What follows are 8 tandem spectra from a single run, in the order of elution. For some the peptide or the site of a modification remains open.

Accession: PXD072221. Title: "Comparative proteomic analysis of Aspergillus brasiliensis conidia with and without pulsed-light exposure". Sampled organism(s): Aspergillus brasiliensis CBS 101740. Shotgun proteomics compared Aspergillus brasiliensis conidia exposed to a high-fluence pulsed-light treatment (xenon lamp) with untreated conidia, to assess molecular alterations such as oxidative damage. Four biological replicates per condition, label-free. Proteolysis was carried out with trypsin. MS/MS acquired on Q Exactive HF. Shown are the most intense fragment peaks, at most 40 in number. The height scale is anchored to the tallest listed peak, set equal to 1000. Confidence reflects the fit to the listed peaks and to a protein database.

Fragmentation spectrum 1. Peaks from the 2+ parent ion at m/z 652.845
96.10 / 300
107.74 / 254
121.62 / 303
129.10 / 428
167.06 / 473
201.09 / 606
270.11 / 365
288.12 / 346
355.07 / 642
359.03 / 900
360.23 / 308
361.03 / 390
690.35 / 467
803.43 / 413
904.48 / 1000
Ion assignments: y3 +KGR at 360.23, y6 +TND at 690.35, y7 +I at 803.43, y8 +T at 904.48, b2 +AE at 201.09, b3 +S at 288.12, b3-18 at 270.11
Best candidate: AESITITNDKGR
How sure: 0.99
Runners-up: n/a
Theoretical neutral mass: 1303.6732 Da

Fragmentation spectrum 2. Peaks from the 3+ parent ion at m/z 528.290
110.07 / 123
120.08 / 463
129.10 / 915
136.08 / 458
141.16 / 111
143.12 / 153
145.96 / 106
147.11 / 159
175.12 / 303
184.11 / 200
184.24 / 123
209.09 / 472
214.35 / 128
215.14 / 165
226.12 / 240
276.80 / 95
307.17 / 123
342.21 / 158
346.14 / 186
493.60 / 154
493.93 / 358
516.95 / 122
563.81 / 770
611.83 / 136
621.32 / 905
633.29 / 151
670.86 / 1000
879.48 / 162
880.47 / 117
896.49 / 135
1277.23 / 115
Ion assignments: y1 +R at 175.12, y9(2+) at 563.81, y10(2+) +D at 621.32, y11(2+) +V at 670.86, b3 +NKV at 342.21, y7-17 at 879.48, b2-17 at 226.12, int VDM at 346.14, immonium F at 120.08
Best candidate: NKVDMVFASFIRR
How sure: 0.90
Runners-up: n/a
Theoretical neutral mass: 1581.8450 Da

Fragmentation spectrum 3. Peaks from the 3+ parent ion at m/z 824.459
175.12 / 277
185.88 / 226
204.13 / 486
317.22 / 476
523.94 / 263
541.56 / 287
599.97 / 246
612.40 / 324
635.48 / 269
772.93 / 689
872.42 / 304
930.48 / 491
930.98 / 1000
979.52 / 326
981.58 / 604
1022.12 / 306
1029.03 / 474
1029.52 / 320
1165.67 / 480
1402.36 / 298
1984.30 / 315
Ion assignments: y2 +GK at 204.13, y3 +L at 317.22, y6 +PVV at 612.40, b9 at 981.58, b11 +PS at 1165.67, b14(2+) +HLE at 772.93, b17(2+) +AED at 930.48, y19-17(2+) at 979.52, b17(2+) iso1 at 930.98
Best candidate: RVQLSLVANPSHLEAEDPVVLGK
How sure: 0.90
Runners-up: n/a
Theoretical neutral mass: 2470.3544 Da

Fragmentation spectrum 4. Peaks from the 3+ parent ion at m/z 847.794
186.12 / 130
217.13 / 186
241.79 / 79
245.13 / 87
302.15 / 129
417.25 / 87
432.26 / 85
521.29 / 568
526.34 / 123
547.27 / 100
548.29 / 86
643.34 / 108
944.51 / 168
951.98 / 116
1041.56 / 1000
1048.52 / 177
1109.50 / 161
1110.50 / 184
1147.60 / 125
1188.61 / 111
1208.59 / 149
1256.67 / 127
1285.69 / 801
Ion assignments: y3 +EKR at 432.26, y4 +D at 547.27, y8 at 944.51, y9 +P at 1041.56, y9(2+) at 521.29, y11 +PF at 1285.69, y11(2+) at 643.34, y18(2+) at 951.98, b2 +GK at 186.12, b5 +NIL at 526.34, b13 at 1256.67, int PF-28 at 217.13, int PF at 245.13, int FPG at 302.15
Best candidate: GKNILIATGSEATPFPGLNIDEKR
How sure: 0.90
Runners-up: n/a
Theoretical neutral mass: 2540.3599 Da

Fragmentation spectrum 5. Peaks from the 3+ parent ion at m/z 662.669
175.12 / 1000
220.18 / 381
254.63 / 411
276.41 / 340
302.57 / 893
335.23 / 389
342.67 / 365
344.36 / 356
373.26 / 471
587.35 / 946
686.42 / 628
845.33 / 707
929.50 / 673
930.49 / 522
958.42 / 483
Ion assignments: y1 +R at 175.12, y3 +VV at 373.26, y5 +VD at 587.35, y6 +V at 686.42, y8 +DQ at 929.50, b8 at 845.33, b9 +L at 958.42
Best candidate: GHYTEGAELVDQVVDVVR
How sure: 0.90
Runners-up: n/a
Theoretical neutral mass: 1984.9854 Da

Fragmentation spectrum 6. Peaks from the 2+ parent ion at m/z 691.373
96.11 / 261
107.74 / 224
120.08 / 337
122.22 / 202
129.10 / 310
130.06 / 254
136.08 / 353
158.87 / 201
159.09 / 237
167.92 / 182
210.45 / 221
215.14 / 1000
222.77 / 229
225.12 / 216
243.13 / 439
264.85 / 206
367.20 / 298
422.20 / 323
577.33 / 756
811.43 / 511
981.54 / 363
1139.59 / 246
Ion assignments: y3 +GYK at 367.20, y5 +PI at 577.33, y7 +SF at 811.43, y9 +GL at 981.54, y11 +AS at 1139.59, b2 +EL at 243.13, y1-18 at 129.10, b2-18 at 225.12, a2 at 215.14, immonium F at 120.08, immonium Y at 136.08
Best candidate: ELASGLSFPIGYK
How sure: 0.90
Runners-up: n/a
Theoretical neutral mass: 1380.7289 Da

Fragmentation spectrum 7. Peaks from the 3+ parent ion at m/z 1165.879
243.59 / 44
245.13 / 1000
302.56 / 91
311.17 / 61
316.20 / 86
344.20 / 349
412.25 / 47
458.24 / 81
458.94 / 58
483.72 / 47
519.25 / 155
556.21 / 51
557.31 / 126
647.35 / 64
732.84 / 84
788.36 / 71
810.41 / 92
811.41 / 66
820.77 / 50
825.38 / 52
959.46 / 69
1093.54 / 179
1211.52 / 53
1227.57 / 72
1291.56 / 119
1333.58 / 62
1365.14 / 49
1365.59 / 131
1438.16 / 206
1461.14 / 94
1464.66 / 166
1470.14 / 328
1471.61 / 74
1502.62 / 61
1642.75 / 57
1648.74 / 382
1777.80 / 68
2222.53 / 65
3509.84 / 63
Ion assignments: y4 at 519.25, y5 +K at 647.35, y6 +Y at 810.41, y8 +PW at 1093.54, y11 +PNC(cam) at 1464.66, y11(2+) at 732.84, y13 +PS at 1648.74, y14 +E at 1777.80, y25(2+) at 1470.14, b3 +NVP at 311.17, b4 +F at 458.24, b5 +V at 557.31, y25-64(2+) at 1438.16, y25-18(2+) at 1461.14, int VPF at 344.20
Best candidate: NVPFVPISGFNGDNM(ox)LEPSPNC(cam)PWYKGWEK
How sure: 0.90
Runners-up: n/a
Theoretical neutral mass: 3494.6064 Da

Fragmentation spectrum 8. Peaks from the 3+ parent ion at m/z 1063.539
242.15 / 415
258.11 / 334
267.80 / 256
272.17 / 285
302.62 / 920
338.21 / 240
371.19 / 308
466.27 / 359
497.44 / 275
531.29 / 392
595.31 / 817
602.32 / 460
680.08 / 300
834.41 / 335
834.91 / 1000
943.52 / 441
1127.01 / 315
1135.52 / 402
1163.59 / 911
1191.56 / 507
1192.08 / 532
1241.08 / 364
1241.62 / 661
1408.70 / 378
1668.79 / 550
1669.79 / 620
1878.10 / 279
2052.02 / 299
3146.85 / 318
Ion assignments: y14(2+) at 834.91, y20(2+) at 1191.56, b3 +(pyro)-QLL at 338.21, b4 +Q at 466.27, b5 +E at 595.31, b18 at 2052.02, int LQE at 371.19
Best candidate: (pyro)-QLLQEIVIQEDLDPFEASKETAEEFKR
How sure: 0.60
Runners-up: another sequence or form (0.40)